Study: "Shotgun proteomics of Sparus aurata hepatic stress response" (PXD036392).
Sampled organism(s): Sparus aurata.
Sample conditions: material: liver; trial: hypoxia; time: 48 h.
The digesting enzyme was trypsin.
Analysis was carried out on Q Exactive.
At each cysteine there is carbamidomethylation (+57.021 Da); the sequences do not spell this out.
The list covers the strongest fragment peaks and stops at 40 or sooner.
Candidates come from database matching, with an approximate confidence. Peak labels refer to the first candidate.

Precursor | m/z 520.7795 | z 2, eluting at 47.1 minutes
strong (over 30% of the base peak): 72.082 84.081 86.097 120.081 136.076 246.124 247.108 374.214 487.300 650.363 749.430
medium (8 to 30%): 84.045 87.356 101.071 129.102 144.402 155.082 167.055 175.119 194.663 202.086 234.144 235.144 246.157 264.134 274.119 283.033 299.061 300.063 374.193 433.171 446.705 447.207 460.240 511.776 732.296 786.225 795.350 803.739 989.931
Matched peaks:
| m/z | ion |
|---|---|
| 175.119 | y1+ |
| 246.157 | y2+ |
| 374.214 | y3+ |
| 487.300 | y4+ |
| 650.363 | y5+ |
| 749.430 | y6+ |
| 274.119 | b2-H2O+ |
| 101.071 | a1+ |
| 264.134 | a2+ |
| 511.776 | prec-H2O++ |
| 72.082 | imm(V) |
| 84.045 | imm(Q-NH3) |
| 86.097 | imm(L/I) |
| 136.076 | imm(Y) |
Top candidate: QYVYLQAR (confidence 0.99)
Modified residues: none
Formula: C48H73N13O13
Calculated monoisotopic mass: 1039.5451 Da
Error: -0.6 ppm
Backbone bonds with an ion: 6 of 7
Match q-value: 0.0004
Measured neutral mass: 1039.544 Da
Order not fixed by the main ion series: Q1-Y2